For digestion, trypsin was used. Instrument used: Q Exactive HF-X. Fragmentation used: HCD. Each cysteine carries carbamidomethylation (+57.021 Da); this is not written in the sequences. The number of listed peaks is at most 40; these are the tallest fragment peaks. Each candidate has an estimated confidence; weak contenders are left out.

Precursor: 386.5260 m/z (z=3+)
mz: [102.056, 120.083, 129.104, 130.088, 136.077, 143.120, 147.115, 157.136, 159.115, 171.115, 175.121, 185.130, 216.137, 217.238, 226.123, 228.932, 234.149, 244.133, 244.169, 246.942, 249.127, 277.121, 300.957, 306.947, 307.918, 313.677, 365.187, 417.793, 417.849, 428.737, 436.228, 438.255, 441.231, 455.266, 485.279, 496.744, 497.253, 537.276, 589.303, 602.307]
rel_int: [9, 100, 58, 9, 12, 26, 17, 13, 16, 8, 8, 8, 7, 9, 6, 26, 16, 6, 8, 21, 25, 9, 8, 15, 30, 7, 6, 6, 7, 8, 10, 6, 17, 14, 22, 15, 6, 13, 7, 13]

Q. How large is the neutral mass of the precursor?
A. The expression (m/z − 1.00728) × 3 evaluates to 1156.556 Da.

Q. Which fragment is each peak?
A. 147.12 -> y1, 234.15 -> y2, 365.19 -> y3, 436.23 -> y4, 537.28 -> y5, 441.23 -> y8 2+, 277.12 -> b2, 129.10 -> y1-H2O, 130.09 -> y1-NH3, 216.14 -> y2-H2O, 496.74 -> y9-H2O 2+, 249.13 -> a2, 102.06 -> imm(E), 120.08 -> imm(F)

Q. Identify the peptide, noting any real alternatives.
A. FETDKTAMSK, 99%

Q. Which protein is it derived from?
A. Aldo/keto reductase (RAK27_17300, A0AAW9K0N8, Carnobacterium maltaromaticum), residues 232 to 241.

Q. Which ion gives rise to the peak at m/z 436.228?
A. At m/z 436.228 the ion is y4, which denotes the last 4 residues (AMSK), charge 1+.